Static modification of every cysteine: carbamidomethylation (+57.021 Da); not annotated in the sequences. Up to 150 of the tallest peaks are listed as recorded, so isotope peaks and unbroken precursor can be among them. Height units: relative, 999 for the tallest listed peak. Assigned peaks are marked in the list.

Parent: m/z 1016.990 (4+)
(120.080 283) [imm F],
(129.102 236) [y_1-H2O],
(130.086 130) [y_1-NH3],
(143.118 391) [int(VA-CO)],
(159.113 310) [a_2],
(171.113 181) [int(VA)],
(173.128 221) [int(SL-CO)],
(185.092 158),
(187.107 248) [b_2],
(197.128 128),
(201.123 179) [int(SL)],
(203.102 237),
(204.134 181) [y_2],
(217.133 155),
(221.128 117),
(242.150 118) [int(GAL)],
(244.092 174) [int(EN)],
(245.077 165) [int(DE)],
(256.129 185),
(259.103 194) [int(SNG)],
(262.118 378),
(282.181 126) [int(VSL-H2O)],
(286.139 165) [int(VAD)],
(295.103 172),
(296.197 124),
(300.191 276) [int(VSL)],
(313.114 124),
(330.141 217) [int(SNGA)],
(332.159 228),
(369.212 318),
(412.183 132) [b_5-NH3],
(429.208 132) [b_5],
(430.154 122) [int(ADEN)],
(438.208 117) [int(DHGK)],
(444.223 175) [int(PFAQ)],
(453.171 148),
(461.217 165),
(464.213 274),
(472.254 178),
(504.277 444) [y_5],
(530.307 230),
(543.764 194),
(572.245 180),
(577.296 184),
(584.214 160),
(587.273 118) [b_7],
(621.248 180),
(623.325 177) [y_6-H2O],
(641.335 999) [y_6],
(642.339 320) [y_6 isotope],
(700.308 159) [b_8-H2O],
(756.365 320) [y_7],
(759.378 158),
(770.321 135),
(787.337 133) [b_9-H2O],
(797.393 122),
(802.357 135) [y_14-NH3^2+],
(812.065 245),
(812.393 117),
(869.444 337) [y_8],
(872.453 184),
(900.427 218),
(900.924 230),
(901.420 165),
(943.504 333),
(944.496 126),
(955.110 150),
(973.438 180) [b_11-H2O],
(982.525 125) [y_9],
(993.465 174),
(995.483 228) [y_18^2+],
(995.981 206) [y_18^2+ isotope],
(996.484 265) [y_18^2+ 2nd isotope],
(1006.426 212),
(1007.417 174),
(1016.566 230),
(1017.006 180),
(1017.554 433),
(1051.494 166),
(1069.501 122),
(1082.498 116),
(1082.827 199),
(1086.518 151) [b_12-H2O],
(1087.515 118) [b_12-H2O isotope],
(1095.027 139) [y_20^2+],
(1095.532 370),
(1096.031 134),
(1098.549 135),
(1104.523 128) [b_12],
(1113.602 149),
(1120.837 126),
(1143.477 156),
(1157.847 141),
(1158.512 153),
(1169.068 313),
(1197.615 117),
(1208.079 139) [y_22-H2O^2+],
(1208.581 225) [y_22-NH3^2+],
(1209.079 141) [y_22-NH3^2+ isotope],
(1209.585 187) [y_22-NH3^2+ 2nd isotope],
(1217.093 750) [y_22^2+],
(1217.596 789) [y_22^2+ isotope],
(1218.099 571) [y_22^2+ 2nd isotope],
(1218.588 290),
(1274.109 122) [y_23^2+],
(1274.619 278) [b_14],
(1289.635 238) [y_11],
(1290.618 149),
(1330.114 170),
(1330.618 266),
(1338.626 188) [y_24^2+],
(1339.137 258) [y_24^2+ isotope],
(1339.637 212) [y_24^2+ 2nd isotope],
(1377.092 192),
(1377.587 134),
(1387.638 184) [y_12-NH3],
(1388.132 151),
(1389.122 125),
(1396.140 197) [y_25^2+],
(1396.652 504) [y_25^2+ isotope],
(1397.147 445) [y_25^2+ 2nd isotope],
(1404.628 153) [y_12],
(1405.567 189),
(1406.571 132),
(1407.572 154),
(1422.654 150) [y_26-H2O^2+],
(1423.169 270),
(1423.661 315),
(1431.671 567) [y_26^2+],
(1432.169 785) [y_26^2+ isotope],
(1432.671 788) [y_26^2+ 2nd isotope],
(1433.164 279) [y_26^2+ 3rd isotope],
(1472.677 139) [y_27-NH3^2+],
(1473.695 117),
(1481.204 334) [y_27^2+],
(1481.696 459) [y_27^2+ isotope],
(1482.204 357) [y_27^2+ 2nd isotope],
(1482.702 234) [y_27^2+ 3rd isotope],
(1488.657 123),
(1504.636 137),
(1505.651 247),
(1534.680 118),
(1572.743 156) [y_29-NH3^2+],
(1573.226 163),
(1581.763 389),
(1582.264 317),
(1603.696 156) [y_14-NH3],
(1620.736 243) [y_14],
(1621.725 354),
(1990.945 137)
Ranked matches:
1) VSNGAGTMSVSLVADENPFAQGALKSEDCFILDHGKDGK (confidence 0.90)
Modified residues: only the fixed ones
Calculated mass: 4063.9255 Da
Explained intensity: 57%
Bonds covered: 20 of 38
Organism: Homo sapiens
Measured neutral mass: 4063.931 Da
Residues whose order the peaks leave open: V1-S2, N3-A5, G6-T7, M8-L12, P18-F19, A20-Q21, G22-K25, S26-E27, C29-F30, G35-D37, G38-K39
Further peaks fit a co-eluting peptide: TTFNIQDGPDFQDRVVNSETPVVVDFHAQWCGPCK (4+, m/z 1016.72): b_2 203.102, y_4 461.217, b_4 464.213, b_5 577.296, y_5 621.248, y_8 1006.426, y_9 1143.477, y_11 1405.567, y_12 1504.636

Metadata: The biological source of the sample is Homo sapiens. Conditions of this sample: clinical group: histologically normal; time: fetal; material: testis; extract: basic reversed-phase peptide fractionation; method: basic reversed-phase fractionation, LTQ Orbitrap Elite; fraction: 12. enzyme=trypsin. Fragmentation | HCD.